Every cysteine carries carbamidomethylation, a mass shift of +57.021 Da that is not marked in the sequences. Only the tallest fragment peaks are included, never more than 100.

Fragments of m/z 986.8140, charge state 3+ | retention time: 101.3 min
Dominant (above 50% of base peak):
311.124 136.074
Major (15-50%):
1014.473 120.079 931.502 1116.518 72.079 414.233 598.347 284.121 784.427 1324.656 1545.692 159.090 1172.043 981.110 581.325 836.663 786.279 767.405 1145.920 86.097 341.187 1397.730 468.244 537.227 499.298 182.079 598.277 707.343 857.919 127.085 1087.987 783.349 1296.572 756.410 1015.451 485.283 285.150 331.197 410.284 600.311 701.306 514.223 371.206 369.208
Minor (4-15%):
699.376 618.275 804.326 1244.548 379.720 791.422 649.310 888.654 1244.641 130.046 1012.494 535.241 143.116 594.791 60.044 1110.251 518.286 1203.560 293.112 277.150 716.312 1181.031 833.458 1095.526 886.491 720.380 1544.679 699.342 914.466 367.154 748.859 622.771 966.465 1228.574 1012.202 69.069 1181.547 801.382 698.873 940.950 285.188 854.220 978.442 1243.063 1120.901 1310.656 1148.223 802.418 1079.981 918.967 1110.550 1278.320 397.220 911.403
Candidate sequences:
1. K(carb)EIALWFPEGTVNWQSNAHPWIYE (prob. 30%)
2. (carb)-KEIALWFPEGTVNWQSNAHPWIYE (prob. 10%)
The doubt is over which residue is modified.
Peak assignments for the first candidate: imm S 60.044, imm V 72.079, imm L/I 86.097, imm F 120.079, imm Y 136.074, imm W 159.090, b2-17 284.121, y2-18 293.112, y2 311.124, int ALW 371.206, int PWI 397.220, b3 414.233, b4-17 468.244, b5-17 581.325, int PEGTVN 598.277, b5 598.347, b12-18^2 698.873, b12-17^2 699.342, b12-18^2 13C 699.376, y5 707.343, b6-17 767.405, b6 784.427, b14^2 857.919, b7-17 914.466, b7 931.502, y17^2 1014.473, y18^2 1087.987, y9 1116.518, y19-18^2 1172.043, y19^2 1181.031, y20-18^2 1228.574, y10 1244.548, b22^2 1324.656, b12-17 1397.730, y12 1544.679

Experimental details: Organism of origin: Morus alba. The sample: material: suspension culture cells; extract: total protein, phenol extraction, tryptic digest. Cleaved with trypsin. Acquisition: CID on 6550 iFunnel Q-TOF LC/MS.